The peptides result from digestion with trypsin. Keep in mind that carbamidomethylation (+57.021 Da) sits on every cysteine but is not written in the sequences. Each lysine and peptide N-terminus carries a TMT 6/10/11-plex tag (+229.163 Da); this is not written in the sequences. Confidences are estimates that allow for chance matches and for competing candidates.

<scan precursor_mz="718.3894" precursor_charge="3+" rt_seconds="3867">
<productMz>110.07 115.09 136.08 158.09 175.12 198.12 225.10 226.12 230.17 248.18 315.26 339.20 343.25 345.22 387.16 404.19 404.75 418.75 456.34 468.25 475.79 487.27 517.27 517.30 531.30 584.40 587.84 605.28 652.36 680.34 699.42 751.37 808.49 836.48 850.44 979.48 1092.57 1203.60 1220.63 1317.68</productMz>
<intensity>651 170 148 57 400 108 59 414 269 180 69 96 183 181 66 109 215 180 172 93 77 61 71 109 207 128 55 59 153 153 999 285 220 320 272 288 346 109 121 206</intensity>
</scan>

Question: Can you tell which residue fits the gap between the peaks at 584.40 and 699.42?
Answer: Here the gap is 115.02, a match for aspartate (D) with its residue mass of 115.03.

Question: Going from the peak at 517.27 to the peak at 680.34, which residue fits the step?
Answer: Delta = 163.07; match: tyrosine (Y) (residue mass 163.06).

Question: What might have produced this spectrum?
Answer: LLQDHPQLEVAYLGGDR
Est. probability: 0.99
Also possible: nothing close

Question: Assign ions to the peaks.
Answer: 110.07 Imm-H | 136.08 Imm-Y | 158.09 y1-NH3 | 175.12 y1 | 198.12 PQ-CO internal | 226.12 PQ internal | 230.17 whole tag | 315.26 a1 | 339.20 PQL internal | 343.25 b1 | 387.16 y4-NH3 | 404.19 y4 | 418.75 b5(2+) | 456.34 b2 | 468.25 PQLE internal | 517.27 y5 | 531.30 b7(2+) | 584.40 b3 | 587.84 b8(2+) | 652.36 b9(2+) | 680.34 y6 | 699.42 b4 | 751.37 y7 | 808.49 a5 | 836.48 b5 | 850.44 y8 | 979.48 y9 | 1092.57 y10 | 1203.60 y11-NH3 | 1220.63 y11 | 1317.68 y12

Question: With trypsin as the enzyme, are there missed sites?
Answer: None were missed.